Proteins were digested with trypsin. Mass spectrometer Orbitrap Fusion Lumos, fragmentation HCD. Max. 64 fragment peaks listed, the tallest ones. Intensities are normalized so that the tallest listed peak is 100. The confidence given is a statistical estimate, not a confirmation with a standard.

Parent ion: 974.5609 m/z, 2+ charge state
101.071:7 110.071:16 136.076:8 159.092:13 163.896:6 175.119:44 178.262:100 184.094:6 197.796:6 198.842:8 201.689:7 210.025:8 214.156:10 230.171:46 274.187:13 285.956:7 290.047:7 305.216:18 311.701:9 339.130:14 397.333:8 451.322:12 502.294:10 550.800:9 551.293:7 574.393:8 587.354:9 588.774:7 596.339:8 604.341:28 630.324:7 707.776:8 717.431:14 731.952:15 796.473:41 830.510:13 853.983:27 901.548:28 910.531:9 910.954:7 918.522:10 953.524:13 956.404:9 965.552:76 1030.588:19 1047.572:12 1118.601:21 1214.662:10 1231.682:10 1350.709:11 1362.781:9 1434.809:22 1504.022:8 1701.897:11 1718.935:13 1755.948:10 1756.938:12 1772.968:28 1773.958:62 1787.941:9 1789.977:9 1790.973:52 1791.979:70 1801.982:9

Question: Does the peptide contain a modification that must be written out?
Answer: Yes, it is modified: a TMTpro tag on K5.

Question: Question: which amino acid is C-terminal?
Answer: The residue is arginine (R).

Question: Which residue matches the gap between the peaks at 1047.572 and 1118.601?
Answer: Observed difference: 71.029. Matching residue: alanine (A). Residue mass: 71.037.

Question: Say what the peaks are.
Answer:
- y(1) +R, 175.12
- y(5), 604.34
- y(6) +I, 717.43
- y(7) +L, 830.51
- y(8) +A, 901.55
- y(9) +E, 1030.59
- y(10)++ +K(tmtpro), 731.95
- y(11)++ +E, 796.47
- y(12)++ +D, 853.98
- y(13)++ +L, 910.53
- b(5), 918.52
- b(6) +E, 1047.57
- b(7) +A, 1118.60
- b(8) +L, 1231.68
- b(7)-H2O++, 550.80
- b(7)-NH3++, 551.29
- b(8)-NH3, 1214.66
- a(1), 101.07
- a(2), 214.16
- p-H2O++, 965.55
- intact tag, 305.22

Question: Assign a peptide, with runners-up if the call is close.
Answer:
1. QLDEK(tmtpro)EALISQLTR (prob. 99%)

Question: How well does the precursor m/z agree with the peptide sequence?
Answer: Error in ppm: +5.7 (calculated m/z 974.5553).

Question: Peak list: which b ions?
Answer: b5, b6, b7 and b8.

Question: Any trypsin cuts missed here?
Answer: Yes, 1; the enzyme did not cut after K5.

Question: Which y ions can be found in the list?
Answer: y1, y5, y6, y7, y8, y9, y10, y11, y12 and y13.